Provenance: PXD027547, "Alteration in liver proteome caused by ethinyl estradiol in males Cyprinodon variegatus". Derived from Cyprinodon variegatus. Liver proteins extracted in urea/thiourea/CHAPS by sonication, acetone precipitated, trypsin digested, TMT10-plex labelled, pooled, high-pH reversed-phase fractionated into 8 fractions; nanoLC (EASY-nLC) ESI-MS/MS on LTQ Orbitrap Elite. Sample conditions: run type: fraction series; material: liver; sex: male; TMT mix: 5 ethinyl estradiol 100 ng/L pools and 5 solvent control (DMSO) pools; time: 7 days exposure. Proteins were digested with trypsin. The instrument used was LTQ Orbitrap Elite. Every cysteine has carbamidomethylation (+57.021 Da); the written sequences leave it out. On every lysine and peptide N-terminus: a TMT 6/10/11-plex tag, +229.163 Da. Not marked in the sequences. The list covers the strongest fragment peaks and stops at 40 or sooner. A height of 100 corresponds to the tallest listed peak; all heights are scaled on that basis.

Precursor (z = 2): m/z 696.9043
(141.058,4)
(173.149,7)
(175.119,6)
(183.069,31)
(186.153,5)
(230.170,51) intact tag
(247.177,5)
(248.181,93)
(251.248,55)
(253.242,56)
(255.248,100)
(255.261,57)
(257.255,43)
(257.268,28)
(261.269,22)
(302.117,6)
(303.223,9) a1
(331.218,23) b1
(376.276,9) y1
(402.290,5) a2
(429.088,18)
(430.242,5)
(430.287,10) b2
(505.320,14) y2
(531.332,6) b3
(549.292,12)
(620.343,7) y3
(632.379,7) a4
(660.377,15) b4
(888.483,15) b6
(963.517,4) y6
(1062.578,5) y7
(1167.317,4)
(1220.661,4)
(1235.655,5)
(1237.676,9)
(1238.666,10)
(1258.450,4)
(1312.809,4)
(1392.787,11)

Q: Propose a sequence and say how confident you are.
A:
1) TVTEIDEK - 0.99